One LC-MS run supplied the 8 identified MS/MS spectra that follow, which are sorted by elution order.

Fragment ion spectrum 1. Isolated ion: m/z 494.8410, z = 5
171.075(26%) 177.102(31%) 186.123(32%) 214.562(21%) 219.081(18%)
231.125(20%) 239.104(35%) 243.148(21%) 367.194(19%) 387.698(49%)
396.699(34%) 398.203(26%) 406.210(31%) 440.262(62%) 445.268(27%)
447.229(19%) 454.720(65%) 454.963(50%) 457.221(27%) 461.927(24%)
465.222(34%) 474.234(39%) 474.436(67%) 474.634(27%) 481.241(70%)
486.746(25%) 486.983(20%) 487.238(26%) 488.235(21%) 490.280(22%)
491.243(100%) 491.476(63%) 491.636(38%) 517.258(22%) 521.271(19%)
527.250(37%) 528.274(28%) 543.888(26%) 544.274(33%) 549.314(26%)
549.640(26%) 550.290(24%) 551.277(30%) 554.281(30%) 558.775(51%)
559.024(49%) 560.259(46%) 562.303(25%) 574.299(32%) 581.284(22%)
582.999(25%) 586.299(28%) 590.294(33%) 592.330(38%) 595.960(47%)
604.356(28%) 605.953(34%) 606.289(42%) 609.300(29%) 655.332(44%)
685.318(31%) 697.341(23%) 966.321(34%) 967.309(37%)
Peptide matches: {"(pyro)-QGKTEKHESQRDYSKGFGGKYG": "90%"}
Annotation:
491.243 prec-H2O^5
481.241 y5
387.698 b7-H2O++
595.960 b15+++
560.259 y15+++
655.332 b6
606.289 y16+++ 13C
527.250 b5
239.104 y2
605.953 y16+++
396.699 b7++
685.318 y7
406.210 y4-H2O
398.203 b4
517.258 y14+++
488.235 y13+++
367.194 y3

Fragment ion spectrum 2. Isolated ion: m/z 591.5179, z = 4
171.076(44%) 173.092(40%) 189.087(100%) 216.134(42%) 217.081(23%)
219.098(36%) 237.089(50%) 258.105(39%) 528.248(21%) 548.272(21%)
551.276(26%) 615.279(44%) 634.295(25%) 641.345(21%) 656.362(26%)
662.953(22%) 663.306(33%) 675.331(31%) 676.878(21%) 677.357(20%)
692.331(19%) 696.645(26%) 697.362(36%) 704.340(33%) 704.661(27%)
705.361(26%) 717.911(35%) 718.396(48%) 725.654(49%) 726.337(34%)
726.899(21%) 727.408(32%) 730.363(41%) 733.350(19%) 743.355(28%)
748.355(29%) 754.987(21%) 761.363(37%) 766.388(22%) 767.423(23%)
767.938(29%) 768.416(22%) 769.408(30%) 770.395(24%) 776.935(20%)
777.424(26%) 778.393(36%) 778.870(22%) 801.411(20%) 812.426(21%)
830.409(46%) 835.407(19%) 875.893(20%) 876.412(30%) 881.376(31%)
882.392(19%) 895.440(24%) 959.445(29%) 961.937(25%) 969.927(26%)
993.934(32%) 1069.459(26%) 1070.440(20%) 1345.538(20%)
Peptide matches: {"TSSTSYNRGDSTFESKSYKM(ox)A": "90%"}
Annotation:
189.087 b2
237.089 y2
725.654 y19+++
830.409 y7
171.076 b2-H2O
615.279 y5
173.092 y2-CH4SO
258.105 b3-H2O
726.337 y6-NH3
993.934 y17++
959.445 y8
696.645 y18+++
1069.459 b10
528.248 y4

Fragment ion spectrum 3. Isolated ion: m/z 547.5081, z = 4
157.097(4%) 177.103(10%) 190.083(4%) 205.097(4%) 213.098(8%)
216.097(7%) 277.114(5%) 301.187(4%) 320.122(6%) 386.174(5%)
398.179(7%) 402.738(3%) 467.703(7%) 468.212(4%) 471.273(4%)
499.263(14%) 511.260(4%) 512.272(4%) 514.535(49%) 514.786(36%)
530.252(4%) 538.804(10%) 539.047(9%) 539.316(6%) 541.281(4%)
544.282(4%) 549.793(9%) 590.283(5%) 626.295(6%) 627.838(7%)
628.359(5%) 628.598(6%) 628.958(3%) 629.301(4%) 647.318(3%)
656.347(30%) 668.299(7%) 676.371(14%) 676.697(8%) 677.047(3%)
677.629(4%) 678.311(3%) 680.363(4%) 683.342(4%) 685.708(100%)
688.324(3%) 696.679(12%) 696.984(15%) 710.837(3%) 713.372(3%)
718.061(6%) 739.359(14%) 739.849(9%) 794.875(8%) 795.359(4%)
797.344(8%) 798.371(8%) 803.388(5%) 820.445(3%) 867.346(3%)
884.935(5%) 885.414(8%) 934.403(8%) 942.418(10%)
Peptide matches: {"VGFDYQGKTEKHESQRDY": "90%"}
Annotation:
739.359 y12++
942.418 y15++
934.403 y7
797.344 y6
794.875 b14-H2O++
467.703 y7++
668.299 y5
803.388 y13++
590.283 y14+++
795.359 b14-NH3++
157.097 b2
710.837 y11++
Apparently also in the isolation window: DRNLPSDSQDLGQHG (3+), giving y2 213.098, y4 398.179, b4 499.263, y5 511.260, y6 626.295, b7 798.371, b8 885.414

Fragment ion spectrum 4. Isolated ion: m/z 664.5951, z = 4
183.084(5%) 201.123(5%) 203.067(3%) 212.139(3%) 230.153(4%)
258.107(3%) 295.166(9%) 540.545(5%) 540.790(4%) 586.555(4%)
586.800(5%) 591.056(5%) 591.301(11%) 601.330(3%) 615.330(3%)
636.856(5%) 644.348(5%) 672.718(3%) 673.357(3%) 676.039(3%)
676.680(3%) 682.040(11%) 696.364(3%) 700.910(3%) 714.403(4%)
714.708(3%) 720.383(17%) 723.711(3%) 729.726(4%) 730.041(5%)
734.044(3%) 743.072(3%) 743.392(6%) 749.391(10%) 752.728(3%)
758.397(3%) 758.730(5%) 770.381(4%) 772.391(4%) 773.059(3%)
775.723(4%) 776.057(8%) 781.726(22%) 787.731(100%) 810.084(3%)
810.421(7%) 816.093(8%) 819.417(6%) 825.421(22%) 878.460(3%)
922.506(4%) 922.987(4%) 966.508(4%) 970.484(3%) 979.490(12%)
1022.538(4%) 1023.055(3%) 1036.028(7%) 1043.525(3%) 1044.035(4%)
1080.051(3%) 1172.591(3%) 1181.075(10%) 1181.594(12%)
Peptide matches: {"SSTKGQTKRNLAKGKEESLDSDLY": "90%"}
Annotation:
787.731 b22+++
825.421 b23+++
720.383 b20+++
682.040 b19+++
749.391 b21+++
295.166 y2
644.348 b18+++
636.856 b12++
201.123 SL internal
922.506 b17++
700.910 b13++
258.107 b3-H2O
203.067 DS internal
1172.591 b22-NH3++
601.330 b11++
615.330 b17+++

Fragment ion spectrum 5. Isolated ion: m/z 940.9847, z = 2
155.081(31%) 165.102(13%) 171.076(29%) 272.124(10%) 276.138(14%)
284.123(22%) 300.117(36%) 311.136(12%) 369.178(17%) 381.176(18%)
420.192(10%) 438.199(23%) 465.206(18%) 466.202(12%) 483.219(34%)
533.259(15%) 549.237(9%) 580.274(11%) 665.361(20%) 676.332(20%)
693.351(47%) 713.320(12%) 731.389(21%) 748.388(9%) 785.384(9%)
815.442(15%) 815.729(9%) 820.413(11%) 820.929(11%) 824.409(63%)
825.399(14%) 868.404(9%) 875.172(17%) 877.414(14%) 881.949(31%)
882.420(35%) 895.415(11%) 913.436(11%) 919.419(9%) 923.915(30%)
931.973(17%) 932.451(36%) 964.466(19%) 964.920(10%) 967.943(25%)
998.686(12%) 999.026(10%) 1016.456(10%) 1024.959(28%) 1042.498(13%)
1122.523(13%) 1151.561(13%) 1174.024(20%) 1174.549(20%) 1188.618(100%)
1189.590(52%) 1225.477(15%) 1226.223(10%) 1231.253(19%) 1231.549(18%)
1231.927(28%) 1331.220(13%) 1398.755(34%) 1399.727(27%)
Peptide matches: {"(pyro)-QEKNPLPSKETIEQEK": "90%"}
Annotation:
1188.618 y10
693.351 b6
1398.755 y12
483.219 b4
676.332 b6-NH3
665.361 a6
465.206 b4-H2O
931.973 prec-H2O++
369.178 b3
533.259 y4
466.202 b4-NH3
580.274 b5
748.388 y13-NH3++

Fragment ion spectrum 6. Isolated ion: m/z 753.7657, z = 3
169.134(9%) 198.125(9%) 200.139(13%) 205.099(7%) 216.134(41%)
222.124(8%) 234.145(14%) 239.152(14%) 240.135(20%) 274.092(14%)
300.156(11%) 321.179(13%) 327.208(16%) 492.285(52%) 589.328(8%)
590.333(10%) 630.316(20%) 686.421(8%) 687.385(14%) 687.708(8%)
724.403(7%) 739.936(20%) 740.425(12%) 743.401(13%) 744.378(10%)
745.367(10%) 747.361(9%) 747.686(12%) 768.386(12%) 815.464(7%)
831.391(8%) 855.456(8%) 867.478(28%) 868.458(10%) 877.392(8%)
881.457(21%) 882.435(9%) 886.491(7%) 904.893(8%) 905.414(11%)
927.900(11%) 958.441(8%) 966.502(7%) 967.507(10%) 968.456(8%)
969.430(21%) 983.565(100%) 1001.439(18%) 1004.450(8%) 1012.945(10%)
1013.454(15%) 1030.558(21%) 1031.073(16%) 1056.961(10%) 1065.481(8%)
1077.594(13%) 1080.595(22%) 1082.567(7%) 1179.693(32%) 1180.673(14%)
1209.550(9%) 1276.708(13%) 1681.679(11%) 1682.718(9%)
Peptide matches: {"AKPTKPAASDLPVPAEGVRNIK": "90%"}
Annotation:
983.565 y9
492.285 y9++
1179.693 y11
867.478 y17++
1080.595 b11
1030.558 y20++
687.385 b14++
200.139 b2
1276.708 b13
967.507 b10
590.333 y11++
686.421 y6
589.328 b12++
886.491 y8
815.464 y7

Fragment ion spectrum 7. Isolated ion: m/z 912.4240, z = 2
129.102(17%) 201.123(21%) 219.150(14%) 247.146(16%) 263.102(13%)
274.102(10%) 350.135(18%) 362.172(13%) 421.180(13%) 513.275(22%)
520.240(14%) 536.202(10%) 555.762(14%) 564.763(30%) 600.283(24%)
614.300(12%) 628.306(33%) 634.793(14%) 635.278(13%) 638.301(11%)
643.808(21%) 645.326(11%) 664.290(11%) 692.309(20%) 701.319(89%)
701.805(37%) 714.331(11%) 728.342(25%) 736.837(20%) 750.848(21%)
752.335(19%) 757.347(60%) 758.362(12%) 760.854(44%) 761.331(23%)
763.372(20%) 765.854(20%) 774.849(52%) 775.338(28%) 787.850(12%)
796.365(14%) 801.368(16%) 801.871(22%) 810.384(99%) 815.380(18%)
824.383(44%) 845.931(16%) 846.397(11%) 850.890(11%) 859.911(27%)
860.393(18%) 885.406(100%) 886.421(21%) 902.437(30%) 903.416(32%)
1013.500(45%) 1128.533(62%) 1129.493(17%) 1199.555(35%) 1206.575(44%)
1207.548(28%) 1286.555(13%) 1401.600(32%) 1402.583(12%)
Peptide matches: {"DLQRDEQKDASDFVAS": "99%"}
Annotation:
885.406 b7
701.319 b12++
1128.533 b9
757.347 b6
774.849 b13++
1013.500 b8
824.383 b14++
1199.555 b10
628.306 b5
1401.600 b12
903.416 prec-H2O++
564.763 b9++
859.911 b15++
600.283 b10++
513.275 b4
201.123 a2
643.808 b11++
765.854 b13-H2O++
692.309 b12-H2O++
350.135 SDF internal
815.380 b14-H2O++
247.146 FV internal
219.150 FV-CO internal
520.240 y5-H2O
634.793 b11-H2O++
555.762 b9-H2O++
635.278 b11-NH3++
362.172 DFV internal
263.102 DF internal
846.397 y15-NH3++
850.890 b15-H2O++
274.102 DAS internal

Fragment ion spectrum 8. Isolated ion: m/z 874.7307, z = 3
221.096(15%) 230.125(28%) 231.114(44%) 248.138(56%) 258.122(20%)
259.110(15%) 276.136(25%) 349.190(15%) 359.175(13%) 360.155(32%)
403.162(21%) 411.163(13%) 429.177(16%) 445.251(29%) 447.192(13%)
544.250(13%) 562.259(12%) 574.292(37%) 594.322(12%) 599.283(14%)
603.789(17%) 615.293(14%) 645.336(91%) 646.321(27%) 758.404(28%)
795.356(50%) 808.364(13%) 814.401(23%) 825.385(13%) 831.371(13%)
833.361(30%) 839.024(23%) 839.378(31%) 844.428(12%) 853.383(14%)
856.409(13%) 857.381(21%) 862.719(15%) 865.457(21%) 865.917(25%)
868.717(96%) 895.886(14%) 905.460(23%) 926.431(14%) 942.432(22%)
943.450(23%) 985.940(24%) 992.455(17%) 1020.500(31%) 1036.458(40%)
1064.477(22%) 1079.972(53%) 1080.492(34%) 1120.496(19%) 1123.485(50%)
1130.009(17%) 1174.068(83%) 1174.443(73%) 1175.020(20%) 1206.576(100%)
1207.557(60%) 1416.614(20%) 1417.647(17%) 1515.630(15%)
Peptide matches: {"QFTSSTSYNRGDSTFESKSYKMA": "99%"}
Annotation:
868.717 prec-H2O+++
248.138 a2
1079.972 y19++
1123.485 y20++
795.356 y14-NH3++
1036.458 y18++
360.155 b3-NH3
276.136 b2
985.940 y17++
814.401 y7
943.450 y8
942.432 y16++
258.122 b2-H2O
349.190 y3
259.110 b2-NH3
221.096 y2
1515.630 b14-NH3
599.283 y5
926.431 y8-NH3
615.293 b11++
895.886 b16-H2O++
359.175 b3-H2O
447.192 b4-NH3
831.371 b15-H2O++

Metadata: Origin (species): Homo sapiens. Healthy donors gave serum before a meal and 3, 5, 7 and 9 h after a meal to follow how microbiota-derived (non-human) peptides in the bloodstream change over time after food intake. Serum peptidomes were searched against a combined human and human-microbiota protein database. Sample conditions: material: blood serum; clinical group: healthy; extract: endogenous peptides (below 10 kDa ultrafiltrate, C18 desalted). The peptides under study were measured in the absence of a protease digestion step. Tandem mass spectra were obtained on Q Exactive HF.